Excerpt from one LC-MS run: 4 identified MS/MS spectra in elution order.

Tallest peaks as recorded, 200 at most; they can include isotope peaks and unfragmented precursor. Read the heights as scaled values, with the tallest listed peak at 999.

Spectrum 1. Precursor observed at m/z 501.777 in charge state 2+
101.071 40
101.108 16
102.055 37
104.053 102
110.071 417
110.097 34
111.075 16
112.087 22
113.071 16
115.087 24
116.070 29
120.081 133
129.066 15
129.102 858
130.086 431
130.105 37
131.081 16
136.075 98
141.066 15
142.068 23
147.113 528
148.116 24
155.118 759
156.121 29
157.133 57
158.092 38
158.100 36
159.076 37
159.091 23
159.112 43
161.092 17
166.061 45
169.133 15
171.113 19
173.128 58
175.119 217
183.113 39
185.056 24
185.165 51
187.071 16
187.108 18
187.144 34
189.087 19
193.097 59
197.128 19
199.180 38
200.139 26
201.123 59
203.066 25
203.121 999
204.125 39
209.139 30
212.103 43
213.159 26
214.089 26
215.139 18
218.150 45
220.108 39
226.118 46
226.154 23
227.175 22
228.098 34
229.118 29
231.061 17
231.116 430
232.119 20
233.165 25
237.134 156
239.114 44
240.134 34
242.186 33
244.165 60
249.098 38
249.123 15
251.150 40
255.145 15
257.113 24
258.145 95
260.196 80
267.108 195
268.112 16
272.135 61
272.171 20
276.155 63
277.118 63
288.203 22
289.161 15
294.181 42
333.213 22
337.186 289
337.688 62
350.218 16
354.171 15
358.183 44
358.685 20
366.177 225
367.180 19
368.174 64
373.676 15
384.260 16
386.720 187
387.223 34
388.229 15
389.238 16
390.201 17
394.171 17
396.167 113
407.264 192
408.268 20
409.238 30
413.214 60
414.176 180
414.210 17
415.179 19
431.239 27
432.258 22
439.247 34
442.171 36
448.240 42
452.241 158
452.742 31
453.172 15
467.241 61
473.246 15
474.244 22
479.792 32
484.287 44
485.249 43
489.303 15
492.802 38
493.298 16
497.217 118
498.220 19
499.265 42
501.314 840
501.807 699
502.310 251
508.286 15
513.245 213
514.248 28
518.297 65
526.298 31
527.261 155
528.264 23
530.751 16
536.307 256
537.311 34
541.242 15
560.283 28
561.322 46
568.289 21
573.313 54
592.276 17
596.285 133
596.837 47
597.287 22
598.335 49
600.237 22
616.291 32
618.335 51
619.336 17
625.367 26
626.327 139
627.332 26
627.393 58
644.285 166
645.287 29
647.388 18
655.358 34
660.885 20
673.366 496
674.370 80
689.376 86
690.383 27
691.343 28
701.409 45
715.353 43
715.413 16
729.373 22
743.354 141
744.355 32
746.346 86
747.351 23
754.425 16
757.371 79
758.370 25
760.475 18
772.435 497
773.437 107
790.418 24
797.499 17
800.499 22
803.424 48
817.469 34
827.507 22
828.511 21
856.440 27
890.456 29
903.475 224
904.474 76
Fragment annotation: 101.11 imm K; 102.06 imm E; 104.05 imm M; 110.07 imm H; 111.08 imm H iso1; 120.08 imm F; 129.10 y1-H2O; 130.09 y1-NH3; 130.11 y1-H2O iso1; 147.11 y1; 148.12 y1 iso1; 203.12 a2; 204.13 a2 iso1; 209.14 int. VH-CO; 231.12 b2; 232.12 b2 iso1; 237.13 int. VH; 239.11 int. HE-CO; 242.19 y2-H2O; 249.10 int. HE-H2O; 249.12 int. EF-CO; 260.20 y2; 267.11 int. HE; 268.11 int. HE iso1; 277.12 int. EF; 337.19 y5^2+; 337.69 y5^2+ iso1; 366.18 int. VHE; 367.18 int. VHE iso1; 368.17 int. MVH; 386.72 y6^2+; 387.22 y6^2+ iso1; 390.20 int. EFI; 396.17 int. HEF-H2O; 407.26 y3; 408.27 y3 iso1; 414.18 int. HEF; 415.18 int. HEF iso1; 439.25 a4; 452.24 y7^2+; 452.74 y7^2+ iso1; 467.24 b4; 497.22 int. MVHE; 498.22 int. MVHE iso1; 513.25 int. VHEF; 514.25 int. VHEF iso1; 518.30 y4-H2O; 527.26 int. HEFI; 528.26 int. HEFI iso1; 536.31 y4; 537.31 y4 iso1; 568.29 a5; 596.29 b5; 597.29 b5 iso1; 655.36 y5-H2O; 673.37 y5; 674.37 y5 iso1; 743.35 b6; 744.36 b6 iso1; 754.43 y6-H2O; 772.44 y6; 773.44 y6 iso1; 856.44 b7; 903.48 y7; 904.47 y7 iso1
Likeliest peptide: VMVHEFIK, probability 99%
Modified residues: none | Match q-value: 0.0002 | Observed mass: 1001.539 Da

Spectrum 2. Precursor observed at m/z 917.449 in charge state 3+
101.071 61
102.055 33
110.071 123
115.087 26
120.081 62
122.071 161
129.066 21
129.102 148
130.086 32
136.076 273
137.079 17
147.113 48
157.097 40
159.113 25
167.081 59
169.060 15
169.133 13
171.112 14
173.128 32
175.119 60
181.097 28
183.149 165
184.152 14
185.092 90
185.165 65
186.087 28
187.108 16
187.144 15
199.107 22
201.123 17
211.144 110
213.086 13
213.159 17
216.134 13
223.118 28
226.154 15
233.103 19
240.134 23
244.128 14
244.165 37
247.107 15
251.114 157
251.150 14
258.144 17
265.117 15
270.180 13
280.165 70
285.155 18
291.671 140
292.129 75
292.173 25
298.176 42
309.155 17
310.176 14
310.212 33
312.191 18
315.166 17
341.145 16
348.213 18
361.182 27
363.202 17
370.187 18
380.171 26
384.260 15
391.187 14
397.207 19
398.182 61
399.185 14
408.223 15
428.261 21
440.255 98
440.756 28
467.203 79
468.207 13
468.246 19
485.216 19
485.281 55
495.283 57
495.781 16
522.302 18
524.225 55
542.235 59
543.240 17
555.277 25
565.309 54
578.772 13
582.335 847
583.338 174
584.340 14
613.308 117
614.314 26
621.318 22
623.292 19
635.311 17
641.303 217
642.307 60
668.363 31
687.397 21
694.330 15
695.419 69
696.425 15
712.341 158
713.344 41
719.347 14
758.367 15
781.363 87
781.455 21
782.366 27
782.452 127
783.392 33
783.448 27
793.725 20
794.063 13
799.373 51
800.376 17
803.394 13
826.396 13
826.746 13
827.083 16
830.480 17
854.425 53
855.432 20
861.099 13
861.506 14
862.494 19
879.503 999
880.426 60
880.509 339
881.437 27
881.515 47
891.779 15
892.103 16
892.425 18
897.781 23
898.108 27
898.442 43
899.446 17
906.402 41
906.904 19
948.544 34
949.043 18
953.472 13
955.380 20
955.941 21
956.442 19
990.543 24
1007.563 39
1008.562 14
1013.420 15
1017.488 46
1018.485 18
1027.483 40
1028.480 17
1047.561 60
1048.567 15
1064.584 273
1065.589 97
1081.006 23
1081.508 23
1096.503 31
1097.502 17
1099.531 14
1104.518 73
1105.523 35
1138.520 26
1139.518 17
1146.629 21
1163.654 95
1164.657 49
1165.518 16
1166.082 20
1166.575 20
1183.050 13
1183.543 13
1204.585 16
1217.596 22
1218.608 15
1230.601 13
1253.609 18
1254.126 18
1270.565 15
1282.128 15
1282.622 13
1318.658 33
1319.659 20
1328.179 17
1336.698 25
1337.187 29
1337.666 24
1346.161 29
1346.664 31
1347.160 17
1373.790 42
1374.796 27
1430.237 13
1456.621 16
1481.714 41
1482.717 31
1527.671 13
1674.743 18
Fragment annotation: 101.07 a2; 102.06 imm E; 110.07 imm H; 129.07 b2; 129.10 y1-H2O; 130.09 y1-NH3; 136.08 imm Y; 137.08 imm Y iso1; 147.11 y1; 199.11 y3^2+; 292.13 b3; 310.18 y2; 397.21 y3; 468.25 y4; 555.28 y5; 578.77 b10^2+; 635.31 b11^2+; 668.36 y6; 758.37 b13-H2O^2+; 783.39 y7; 854.43 y8; 855.43 y8 iso1; 898.44 y23^3+; 1017.49 y9; 1018.49 y9 iso1; 1104.52 y10; 1105.52 y10 iso1; 1138.52 b10-H2O; 1139.52 b10-H2O iso1; 1166.08 y20^2+; 1166.58 y20^2+ iso1; 1217.60 y11; 1218.61 y11 iso1; 1318.66 y12; 1319.66 y12 iso1; 1481.71 y13; 1482.72 y13 iso1
Likeliest peptide: GAYQNDEIKHIYTLSYADLSASYK, probability 99%
Modified residues: none | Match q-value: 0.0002 | Observed mass: 2749.325 Da

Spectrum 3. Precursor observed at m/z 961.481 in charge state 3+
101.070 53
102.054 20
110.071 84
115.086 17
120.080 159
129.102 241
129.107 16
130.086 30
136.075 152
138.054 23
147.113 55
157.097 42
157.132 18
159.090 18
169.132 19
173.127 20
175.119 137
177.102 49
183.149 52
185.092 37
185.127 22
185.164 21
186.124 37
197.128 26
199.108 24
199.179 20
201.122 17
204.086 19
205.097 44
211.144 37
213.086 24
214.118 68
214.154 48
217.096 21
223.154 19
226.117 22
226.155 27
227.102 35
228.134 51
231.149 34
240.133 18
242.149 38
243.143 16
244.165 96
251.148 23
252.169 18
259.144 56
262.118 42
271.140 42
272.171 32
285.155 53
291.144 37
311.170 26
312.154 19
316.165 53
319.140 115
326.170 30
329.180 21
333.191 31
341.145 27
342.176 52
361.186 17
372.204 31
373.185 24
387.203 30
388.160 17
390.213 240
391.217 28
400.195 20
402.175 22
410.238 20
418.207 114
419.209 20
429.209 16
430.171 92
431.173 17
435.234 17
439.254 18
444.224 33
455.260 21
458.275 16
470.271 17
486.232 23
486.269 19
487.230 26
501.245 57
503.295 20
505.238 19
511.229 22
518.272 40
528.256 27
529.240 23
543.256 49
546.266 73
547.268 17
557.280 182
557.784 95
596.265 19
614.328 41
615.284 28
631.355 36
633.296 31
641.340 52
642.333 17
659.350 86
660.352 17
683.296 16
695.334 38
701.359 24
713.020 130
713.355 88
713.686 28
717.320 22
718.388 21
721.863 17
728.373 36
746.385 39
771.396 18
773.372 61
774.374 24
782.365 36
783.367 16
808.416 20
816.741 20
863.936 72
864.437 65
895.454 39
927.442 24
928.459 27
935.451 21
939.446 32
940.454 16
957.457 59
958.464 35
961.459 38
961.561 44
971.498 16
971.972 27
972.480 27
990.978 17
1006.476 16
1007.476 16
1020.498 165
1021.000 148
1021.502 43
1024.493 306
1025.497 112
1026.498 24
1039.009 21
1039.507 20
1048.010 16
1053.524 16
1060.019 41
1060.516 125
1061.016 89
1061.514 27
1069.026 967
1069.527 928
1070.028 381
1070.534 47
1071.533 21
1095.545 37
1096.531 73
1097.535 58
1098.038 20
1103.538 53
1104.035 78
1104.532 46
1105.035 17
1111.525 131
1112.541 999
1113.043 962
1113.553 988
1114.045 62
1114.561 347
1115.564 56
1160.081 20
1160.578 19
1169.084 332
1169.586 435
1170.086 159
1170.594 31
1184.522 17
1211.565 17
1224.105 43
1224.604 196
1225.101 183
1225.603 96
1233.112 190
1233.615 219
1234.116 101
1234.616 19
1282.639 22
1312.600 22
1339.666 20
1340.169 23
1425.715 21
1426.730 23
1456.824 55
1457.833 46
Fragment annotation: 101.07 imm Q; 102.05 imm E; 120.08 imm F; 129.10 int. GV-CO; 157.10 int. GV; 159.09 imm W; 173.13 int. IS-CO; 175.12 y1; 177.10 a2; 185.09 int. SP; 201.12 int. IS; 205.10 b2; 213.09 int. DP; 214.12 int. GGV; 214.15 int. QI-CO; 228.13 int. VQ; 242.15 int. QI; 262.12 b3; 285.16 int. GVQ; 291.14 a4; 311.17 int. QIS-H2O; 319.14 b4; 329.18 int. QIS; 342.18 int. GGVQ; 361.19 int. FGGV; 390.21 a5; 391.22 a5 iso1; 400.20 b5-H2O; 418.21 b5; 419.21 b5 iso1; 518.27 a6; 528.26 b6-H2O; 529.24 b6-NH3; 546.27 b6; 547.27 b6 iso1; 557.28 y8^2+; 557.78 y8^2+ iso1; 596.27 int. PPSENA; 631.36 a7; 641.34 b7-H2O; 659.35 b7; 660.35 b7 iso1; 718.39 a8; 721.86 y11^2+; 728.37 b8-H2O; 746.39 b8; 771.40 y12^2+; 773.37 y5; 774.37 y5 iso1; 863.94 y14^2+; 864.44 y14^2+ iso1; 928.46 y15^2+; 971.97 y16^2+; 972.48 y16^2+ iso1; 1020.50 y17^2+; 1021.00 y17^2+ iso1; 1021.50 y17^2+ iso2; 1060.02 y18-H2O^2+; 1060.52 y18-NH3^2+; 1061.02 y18-NH3^2+ iso1; 1061.51 y18-NH3^2+ iso2; 1069.03 y18^2+; 1069.53 y18^2+ iso1; 1070.03 y18^2+ iso2; 1070.53 y18^2+ iso3; 1095.55 y8-H2O; 1096.53 y8-NH3; 1097.54 y8-NH3 iso1; 1103.54 y19-H2O^2+; 1104.04 y19-H2O^2+ iso1; 1104.53 y19-H2O^2+ iso2; 1105.04 y19-H2O^2+ iso3; 1112.54 y19^2+; 1113.04 y19^2+ iso1; 1113.55 y19^2+ iso2; 1114.05 y19^2+ iso3; 1160.08 y20-H2O^2+; 1160.58 y20-H2O^2+ iso1; 1169.08 y20^2+; 1169.59 y20^2+ iso1; 1170.09 y20^2+ iso2; 1170.59 y20^2+ iso3; 1211.57 y9-NH3; 1224.11 y21-H2O^2+; 1224.60 y21-NH3^2+; 1225.10 y21-NH3^2+ iso1; 1225.60 y21-NH3^2+ iso2; 1233.11 y21^2+; 1233.62 y21^2+ iso1; 1234.12 y21^2+ iso2; 1234.62 y21^2+ iso3; 1282.64 y22^2+; 1312.60 y10-NH3; 1339.67 y24^2+; 1340.17 y24^2+ iso1
Likeliest peptide: GFGGVQISPPSENAVITDPSRPWWER, probability 99%
Modified residues: none | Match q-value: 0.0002 | Observed mass: 2881.421 Da

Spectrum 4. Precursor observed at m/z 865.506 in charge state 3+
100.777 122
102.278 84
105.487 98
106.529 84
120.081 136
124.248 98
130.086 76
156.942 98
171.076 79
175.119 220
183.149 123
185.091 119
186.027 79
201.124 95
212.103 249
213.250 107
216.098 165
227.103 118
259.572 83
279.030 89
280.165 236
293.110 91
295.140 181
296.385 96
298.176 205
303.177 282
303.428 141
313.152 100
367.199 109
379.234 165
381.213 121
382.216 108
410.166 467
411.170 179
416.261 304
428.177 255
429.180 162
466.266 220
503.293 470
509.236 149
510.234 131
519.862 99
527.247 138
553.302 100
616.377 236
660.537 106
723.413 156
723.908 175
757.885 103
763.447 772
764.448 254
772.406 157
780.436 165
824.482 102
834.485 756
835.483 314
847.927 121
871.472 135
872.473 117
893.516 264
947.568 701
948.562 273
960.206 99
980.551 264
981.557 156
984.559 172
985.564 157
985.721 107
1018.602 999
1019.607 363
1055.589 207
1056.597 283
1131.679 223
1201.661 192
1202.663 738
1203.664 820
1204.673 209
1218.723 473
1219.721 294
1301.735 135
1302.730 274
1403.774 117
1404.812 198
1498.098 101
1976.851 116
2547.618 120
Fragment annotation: 120.08 imm F; 175.12 y1; 185.09 int. SP; 201.12 int. LS; 212.10 b2; 280.17 int. LSP-H2O; 298.18 int. LSP; 303.18 y3; 416.26 y4; 503.29 y5; 616.38 y6; 723.41 b14-H2O^2+; 723.91 b14-H2O^2+ iso1; 763.45 y7; 764.45 y7 iso1; 780.44 b7; 824.48 b16^2+; 834.49 y8; 835.48 y8 iso1; 893.52 b8; 947.57 y9; 980.55 b9; 981.56 b9 iso1; 1018.60 y10; 1019.61 y10 iso1; 1131.68 y11; 1218.72 y12; 1219.72 y12 iso1; 1404.81 y14
Likeliest peptide: NPNKNVILSPLSVSIALAFLSLGAR, probability 99%
Modified residues: none | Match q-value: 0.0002 | Observed mass: 2593.496 Da

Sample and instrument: Proteolysis: trypsin. Instrument | Q Exactive HF-X.